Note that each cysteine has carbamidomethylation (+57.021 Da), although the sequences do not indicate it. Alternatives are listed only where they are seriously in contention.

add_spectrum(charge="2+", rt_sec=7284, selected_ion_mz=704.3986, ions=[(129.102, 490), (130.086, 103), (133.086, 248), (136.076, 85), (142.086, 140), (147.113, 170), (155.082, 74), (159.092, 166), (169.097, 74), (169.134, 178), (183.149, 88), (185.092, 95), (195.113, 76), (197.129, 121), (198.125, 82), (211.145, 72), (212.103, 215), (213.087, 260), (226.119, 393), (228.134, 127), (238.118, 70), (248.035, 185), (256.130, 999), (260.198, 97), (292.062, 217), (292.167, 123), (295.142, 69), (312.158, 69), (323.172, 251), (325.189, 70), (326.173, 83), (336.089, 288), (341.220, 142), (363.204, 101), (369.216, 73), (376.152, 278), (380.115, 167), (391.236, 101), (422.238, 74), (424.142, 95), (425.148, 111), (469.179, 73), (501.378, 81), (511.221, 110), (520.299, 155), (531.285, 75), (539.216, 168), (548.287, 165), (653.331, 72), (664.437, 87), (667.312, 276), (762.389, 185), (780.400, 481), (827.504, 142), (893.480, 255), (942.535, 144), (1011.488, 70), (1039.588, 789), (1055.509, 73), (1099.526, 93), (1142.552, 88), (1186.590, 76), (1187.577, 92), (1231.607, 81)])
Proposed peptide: (+27.99)-LNLPDYYKIIK
Assignment confidence: leaning, 80%
Precursor neutral mass: 1406.783 Da
Ion assignments:
ion	m/z
y(1)-H2O	129.102
y(1)-NH3	130.086
immonium Y	136.076
b(1)	142.086
y(1)	147.113
a(2)	228.134
b(2)-H2O	238.118
b(2)	256.130
y(2)	260.198
internal NLP	325.189
internal LPD	326.173
a(3)	341.220
b(3)	369.216
internal PDY	376.152
y(4)	501.378
y(8)++	520.299
internal PDYY	539.216
y(5)	664.437
internal PDYYK	667.312
y(6)	827.504
y(7)	942.535
y(8)	1039.588

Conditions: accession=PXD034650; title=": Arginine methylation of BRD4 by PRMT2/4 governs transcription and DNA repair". Material from Homo sapiens was analysed. Proteins were subjected to digestion with trypsin. Fragmentation: HCD; instrument: Orbitrap Fusion Lumos.